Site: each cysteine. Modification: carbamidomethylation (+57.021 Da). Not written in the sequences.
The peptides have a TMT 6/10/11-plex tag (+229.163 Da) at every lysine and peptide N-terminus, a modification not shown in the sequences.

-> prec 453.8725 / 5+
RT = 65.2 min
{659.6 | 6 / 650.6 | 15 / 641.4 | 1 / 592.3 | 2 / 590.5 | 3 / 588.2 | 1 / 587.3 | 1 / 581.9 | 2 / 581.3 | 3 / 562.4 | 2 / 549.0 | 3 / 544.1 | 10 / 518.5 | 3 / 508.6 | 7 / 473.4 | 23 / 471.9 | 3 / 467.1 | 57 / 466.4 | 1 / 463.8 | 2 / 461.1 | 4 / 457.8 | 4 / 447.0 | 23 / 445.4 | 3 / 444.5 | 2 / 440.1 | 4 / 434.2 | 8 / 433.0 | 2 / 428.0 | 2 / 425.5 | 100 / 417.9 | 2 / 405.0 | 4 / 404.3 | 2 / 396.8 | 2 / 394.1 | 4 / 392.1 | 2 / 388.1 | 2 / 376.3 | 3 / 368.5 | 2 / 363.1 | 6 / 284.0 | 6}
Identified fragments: 376.3 y1, 425.5 y6++, 518.5 y8++, 544.1 b6++, 590.5 y10++, 650.6 b9-H2O++
Best hit: KPMSLASGSVPAAPHK
Assignment confidence: 0.80
Lower-ranked matches: none in contention
Neutral mass: 2264.326 Da

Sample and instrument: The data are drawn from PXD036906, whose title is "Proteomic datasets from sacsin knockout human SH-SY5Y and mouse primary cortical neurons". Material from Mus musculus was analysed. Digestion enzyme: trypsin. MS/MS fragmentation: CID. Fragment masses are of low resolution, good to about 0.5 m/z.